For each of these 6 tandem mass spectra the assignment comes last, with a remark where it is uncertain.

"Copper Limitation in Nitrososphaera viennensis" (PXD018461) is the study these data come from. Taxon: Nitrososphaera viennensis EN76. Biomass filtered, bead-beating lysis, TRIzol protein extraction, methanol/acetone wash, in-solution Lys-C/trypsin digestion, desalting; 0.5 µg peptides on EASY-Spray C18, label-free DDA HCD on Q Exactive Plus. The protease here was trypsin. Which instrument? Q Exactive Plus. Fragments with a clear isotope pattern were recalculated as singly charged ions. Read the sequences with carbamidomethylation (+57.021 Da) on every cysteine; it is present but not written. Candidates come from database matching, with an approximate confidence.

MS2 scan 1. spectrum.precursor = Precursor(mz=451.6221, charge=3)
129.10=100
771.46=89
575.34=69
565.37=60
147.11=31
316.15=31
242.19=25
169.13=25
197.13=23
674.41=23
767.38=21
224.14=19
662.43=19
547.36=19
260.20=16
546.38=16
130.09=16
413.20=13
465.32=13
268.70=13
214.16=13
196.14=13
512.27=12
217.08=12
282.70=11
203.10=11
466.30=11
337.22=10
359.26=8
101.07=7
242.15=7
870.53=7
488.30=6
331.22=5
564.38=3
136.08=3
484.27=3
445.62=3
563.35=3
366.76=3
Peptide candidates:
1. QLLKVPVSEVIK [99%]
Elemental formula: C63H113N15O17
Theoretical neutral mass: 1351.8439 Da
Intensity explained: 87%
Neutral mass: 1351.844 Da
Annotated peaks: 129.10 is y1-18, 771.46 is y7, 575.34 is y5, 565.37 is b5-17, 147.11 is y1, 316.15 is int(VSE), 242.19 is y2-18, 169.13 is int(VP-28), 197.13 is int(VP), 674.41 is y6, 224.14 is b2-18, 662.43 is b6-17, 260.20 is y2, 130.09 is y1-17, 413.20 is int(PVSE), 465.32 is b4-18, 214.16 is a2, 512.27 is int(PVSEV), 217.08 is int(SE), 282.70 is b5-18^2+, 466.30 is b4-17, 337.22 is b3-18, 359.26 is y3, 101.07 is a1, 242.15 is b2, 870.53 is y8, 488.30 is y4, 331.22 is b6-18^2+, 564.38 is b5-18, 445.62 is p-18^3+

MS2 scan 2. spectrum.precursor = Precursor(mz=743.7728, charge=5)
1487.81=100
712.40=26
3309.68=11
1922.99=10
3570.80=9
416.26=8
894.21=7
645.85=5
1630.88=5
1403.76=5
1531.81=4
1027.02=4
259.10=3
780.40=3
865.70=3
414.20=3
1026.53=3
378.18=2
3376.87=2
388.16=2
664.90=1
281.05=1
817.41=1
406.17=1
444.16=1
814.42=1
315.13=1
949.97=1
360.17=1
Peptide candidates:
1. GSGGFGGSYGPKPVETGKEYEVQITETSRKGDGIAR [90%]
Elemental formula: C160H252N46O56
Theoretical neutral mass: 3713.8285 Da
Intensity explained: 30%
Neutral mass: 3713.828 Da
Annotated peaks: 3309.68 is y31, 1922.99 is y17, 3570.80 is y34, 416.26 is y4, 645.85 is y12^2+, 1630.88 is y15, 1403.76 is y13, 1531.81 is y14, 259.10 is b4, 1026.53 is y18^2+, 378.18 is a5, 388.16 is b5-18, 406.17 is b5

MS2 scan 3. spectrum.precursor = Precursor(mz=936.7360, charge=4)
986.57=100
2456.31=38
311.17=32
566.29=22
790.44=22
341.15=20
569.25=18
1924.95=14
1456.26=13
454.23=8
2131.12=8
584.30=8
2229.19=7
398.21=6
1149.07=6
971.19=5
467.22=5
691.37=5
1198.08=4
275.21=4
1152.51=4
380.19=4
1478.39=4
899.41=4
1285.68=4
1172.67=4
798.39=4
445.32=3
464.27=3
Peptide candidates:
1. SYPNVSSVPDQIDIVDVFRPSDDVLPVVMDAVKK [60%]
Neutral mass: 3742.915 Da
Annotated peaks: 986.57 is y9, 311.17 is int(PNV), 790.44 is y7, 341.15 is int(PDQ), 569.25 is int(PDQID), 454.23 is int(PDQI), 584.30 is int(PNVSSV), 2229.19 is y20, 398.21 is int(PNVS), 691.37 is y6, 275.21 is y2, 1285.68 is y23^2+, 445.32 is y4

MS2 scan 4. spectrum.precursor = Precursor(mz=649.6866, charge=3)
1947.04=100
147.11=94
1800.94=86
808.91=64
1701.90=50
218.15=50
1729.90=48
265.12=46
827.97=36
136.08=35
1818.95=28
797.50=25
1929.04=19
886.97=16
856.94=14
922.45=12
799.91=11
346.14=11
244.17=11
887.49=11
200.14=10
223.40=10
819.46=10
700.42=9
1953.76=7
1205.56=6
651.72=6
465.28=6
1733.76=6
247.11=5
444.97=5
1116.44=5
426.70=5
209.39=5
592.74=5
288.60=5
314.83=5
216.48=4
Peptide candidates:
1. EYAALRWEADRLAAIAK [90%]
Elemental formula: C88H139N25O25
Theoretical neutral mass: 1946.0374 Da
Intensity explained: 76%
Neutral mass: 1946.038 Da
Annotated peaks: 1947.04 is p, 147.11 is y1, 1800.94 is b16, 808.91 is b14^2+, 1701.90 is a15, 218.15 is y2, 1729.90 is b15, 265.12 is a2, 827.97 is y15^2+, 136.08 is immonium Y, 856.94 is b15-17^2+, 799.91 is b14-18^2+, 346.14 is b3-18, 200.14 is y2-18, 819.46 is y15-17^2+, 1205.56 is b10

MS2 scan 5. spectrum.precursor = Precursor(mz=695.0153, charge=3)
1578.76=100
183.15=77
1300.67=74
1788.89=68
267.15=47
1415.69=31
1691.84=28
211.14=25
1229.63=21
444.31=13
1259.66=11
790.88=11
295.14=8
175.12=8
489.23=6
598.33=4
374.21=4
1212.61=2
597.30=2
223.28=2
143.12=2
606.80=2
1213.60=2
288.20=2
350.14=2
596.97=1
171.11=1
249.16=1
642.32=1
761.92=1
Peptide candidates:
1. FFPIYDAPAEEMLDRIR [99%]
Elemental formula: C96H143N23O27S
Theoretical neutral mass: 2082.0244 Da
Intensity explained: 93%
Neutral mass: 2082.024 Da
Annotated peaks: 1578.76 is y13, 183.15 is int(PI-28), 1300.67 is y11, 1788.89 is y15, 267.15 is a2, 1415.69 is y12, 1691.84 is y14, 211.14 is int(PI), 1229.63 is y10, 444.31 is y3, 295.14 is b2, 175.12 is y1, 489.23 is int(PIYD), 374.21 is int(PIY), 1212.61 is y10-17, 597.30 is y15^3+ M+1, 606.80 is y10-17^2+, 288.20 is y2, 596.97 is y15^3+, 642.32 is y11-17^2+

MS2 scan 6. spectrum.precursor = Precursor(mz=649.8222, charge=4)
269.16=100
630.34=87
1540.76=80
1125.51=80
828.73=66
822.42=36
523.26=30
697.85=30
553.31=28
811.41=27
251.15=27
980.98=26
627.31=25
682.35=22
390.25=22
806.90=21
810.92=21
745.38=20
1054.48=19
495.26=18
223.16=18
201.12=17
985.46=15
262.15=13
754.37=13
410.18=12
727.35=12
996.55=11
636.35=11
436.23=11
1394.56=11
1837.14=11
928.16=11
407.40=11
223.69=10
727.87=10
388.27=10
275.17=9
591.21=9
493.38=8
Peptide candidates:
1. ISGQHIADYASSLKANEEEYKSR [99%]
Elemental formula: C111H174N32O40
Theoretical neutral mass: 2595.2565 Da
Intensity explained: 45%
Neutral mass: 2595.260 Da
Annotated peaks: 1540.76 is y13, 1125.51 is y9, 822.42 is b8, 523.26 is b5, 553.31 is y4, 251.15 is int(HI), 627.31 is y10^2+, 682.35 is y5, 390.25 is y3, 1054.48 is y8, 223.16 is int(HI-28), 201.12 is b2, 262.15 is y2, 410.18 is int(SGQH), 636.35 is b6, 436.23 is int(GQHI), 727.87 is b14-17^2+